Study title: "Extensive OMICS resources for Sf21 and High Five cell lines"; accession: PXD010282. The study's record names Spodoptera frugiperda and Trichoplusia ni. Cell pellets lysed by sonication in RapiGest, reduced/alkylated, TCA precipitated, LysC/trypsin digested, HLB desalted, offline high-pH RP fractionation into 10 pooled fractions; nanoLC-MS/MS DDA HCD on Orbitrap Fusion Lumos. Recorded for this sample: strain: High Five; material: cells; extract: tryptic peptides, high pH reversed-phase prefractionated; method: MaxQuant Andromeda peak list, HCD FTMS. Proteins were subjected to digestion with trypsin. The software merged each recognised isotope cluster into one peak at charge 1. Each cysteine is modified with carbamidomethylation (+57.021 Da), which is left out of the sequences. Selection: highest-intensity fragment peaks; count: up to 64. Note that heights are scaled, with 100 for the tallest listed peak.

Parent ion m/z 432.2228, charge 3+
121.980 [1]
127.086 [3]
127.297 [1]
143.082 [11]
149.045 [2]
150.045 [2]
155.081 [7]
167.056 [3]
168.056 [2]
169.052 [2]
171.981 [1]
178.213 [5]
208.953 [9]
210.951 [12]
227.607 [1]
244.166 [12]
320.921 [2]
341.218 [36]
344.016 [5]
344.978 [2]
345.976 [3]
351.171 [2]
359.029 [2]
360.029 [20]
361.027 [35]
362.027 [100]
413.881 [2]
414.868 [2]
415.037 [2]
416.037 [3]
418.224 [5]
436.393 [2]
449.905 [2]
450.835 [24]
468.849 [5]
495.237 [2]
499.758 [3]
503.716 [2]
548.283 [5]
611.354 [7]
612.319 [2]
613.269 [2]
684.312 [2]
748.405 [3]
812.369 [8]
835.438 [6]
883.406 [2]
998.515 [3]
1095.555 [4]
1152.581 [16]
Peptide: AAGPYSHAAQPPK (prob. 0.99)
Monoisotopic mass: 1293.6466 Da
Error: -0.0 ppm
Intensity explained: 29%
Source protein: Protein lingerer-like (LOC113503108, A0A7E5WKS7)
Residues: 832-844
Protein's organism: Trichoplusia ni
Neutral mass: 1293.647 Da
Order taken from the database: A8-Q10, P12-K13
Fragment matches:
y3 341.22
y11 1152.58
y2 244.17
b2 143.08
y6 611.35
y8 835.44
y8 2+ 418.22
y10 2+ 548.28
y10 1095.56
y9 998.52
y7 748.41
y9 2+ 499.76
b7 684.31
y12 2+ 612.32